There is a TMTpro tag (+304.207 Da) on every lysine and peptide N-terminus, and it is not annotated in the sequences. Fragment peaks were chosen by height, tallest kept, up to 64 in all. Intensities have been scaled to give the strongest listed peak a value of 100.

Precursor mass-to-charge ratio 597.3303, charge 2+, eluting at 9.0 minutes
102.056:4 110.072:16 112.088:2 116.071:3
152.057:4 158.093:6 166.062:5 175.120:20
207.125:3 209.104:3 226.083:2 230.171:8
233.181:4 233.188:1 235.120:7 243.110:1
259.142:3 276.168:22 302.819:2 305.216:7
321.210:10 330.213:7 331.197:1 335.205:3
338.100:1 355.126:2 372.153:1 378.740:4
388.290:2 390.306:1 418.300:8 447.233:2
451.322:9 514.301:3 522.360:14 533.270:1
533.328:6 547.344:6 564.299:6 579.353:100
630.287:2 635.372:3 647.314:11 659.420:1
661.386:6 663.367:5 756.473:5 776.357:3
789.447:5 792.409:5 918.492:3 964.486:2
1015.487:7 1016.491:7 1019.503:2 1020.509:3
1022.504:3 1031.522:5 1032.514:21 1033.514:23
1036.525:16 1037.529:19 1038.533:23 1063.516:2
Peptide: LENQETR (99%)
PTMs: only the fixed ones | Formula: C43[13C]7H85N13[15N]2O18 | Error: +7.4 ppm | Matched intensity: 22% | Bonds covered: 6 of 6 | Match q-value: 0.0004 | Order taken from the database: none
Peak annotations: 102.056 immonium E, 112.088 immonium R-NH3, 158.093 y1-NH3, 175.120 y1, 259.142 y2-NH3, 276.168 y2, 305.216 tag ion, 390.306 a1, 418.300 b1, 533.270 y4, 547.344 b2, 630.287 y5-NH3, 647.314 y5, 661.386 b3, 776.357 y6, 789.447 b4, 918.492 b5

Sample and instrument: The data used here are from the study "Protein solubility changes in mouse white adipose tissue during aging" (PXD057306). The sample analysed here came from Mus musculus. enzyme=trypsin. The fragmentation method was HCD, and the measurements were made on Q Exactive HF.